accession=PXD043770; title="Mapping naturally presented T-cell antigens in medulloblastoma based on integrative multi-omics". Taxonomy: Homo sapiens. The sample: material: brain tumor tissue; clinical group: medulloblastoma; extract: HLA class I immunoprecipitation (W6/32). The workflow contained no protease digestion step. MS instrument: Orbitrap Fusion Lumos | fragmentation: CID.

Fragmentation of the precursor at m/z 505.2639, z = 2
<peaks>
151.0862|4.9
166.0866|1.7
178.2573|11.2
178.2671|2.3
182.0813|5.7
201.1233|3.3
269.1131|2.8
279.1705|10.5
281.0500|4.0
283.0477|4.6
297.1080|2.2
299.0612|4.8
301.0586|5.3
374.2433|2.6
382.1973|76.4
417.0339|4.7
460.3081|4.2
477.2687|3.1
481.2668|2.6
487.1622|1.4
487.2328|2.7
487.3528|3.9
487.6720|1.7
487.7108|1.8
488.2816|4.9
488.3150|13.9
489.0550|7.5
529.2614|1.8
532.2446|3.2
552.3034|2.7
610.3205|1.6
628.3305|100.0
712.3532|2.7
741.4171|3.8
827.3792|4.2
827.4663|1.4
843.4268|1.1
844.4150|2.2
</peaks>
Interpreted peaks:
y1: 182.0813
internal-LS: 201.1233
y2: 269.1131
y3: 382.1973
y4: 481.2668
b5: 529.2614
y5: 552.3034
b6-H2O: 610.3205
b6: 628.3305
b7: 741.4171
Candidate: SELQAVLSY (confident, 99%)
Chemical formula: C45H72N10O16
Theoretical neutral mass: 1008.5128 Da
Matched intensity: 63%
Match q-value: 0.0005
Protein match: All-trans-retinol 13,14-reductase (RETSAT, Q6NUM9)
Residues: 253-261
Stretches of unproven order: S1-Q4